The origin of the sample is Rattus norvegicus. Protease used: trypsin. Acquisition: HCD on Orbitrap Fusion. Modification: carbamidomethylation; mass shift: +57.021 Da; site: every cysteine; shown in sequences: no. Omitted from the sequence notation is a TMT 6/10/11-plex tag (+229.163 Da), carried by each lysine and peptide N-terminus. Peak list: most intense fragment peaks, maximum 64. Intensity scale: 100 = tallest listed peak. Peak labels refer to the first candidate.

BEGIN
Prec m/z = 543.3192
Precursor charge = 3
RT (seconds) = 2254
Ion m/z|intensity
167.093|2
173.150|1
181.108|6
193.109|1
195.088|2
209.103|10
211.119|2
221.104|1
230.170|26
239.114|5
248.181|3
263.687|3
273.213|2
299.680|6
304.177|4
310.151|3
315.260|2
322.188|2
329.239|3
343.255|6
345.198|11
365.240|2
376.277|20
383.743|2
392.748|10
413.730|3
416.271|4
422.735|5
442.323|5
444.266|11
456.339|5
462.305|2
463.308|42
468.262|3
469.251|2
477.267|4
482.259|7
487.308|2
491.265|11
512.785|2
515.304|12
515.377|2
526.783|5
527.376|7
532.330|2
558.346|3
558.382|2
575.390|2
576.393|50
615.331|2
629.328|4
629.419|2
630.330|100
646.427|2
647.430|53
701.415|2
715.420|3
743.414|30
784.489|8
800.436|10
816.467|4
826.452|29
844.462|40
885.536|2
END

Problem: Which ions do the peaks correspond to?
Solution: 376.277: y1+, 463.308: y2+, 576.393: y3+, 647.430: y4+, 784.489: y5+, 392.748: y5++, 885.536: y6+, 345.198: b1+, 444.266: b2+, 515.304: b3+, 630.330: b4+, 743.414: b5+, 844.462: b6+, 491.265: b7++, 526.783: b8++, 558.382: y3-H2O+, 629.419: y4-H2O+, 383.743: y5-H2O++, 826.452: b6-H2O+, 482.259: b7-H2O++, 416.271: a2+, 487.308: a3+, 715.420: a5+, 816.467: a6+, 181.108: internal-HA-CO, 209.103: internal-HA, 211.119: internal-TH-CO, 221.104: internal-TH-H2O, 239.114: internal-TH, 310.151: internal-THA, 322.188: internal-HAL, 230.170: cleaved tag

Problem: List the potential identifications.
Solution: DVADITHALSK (confident)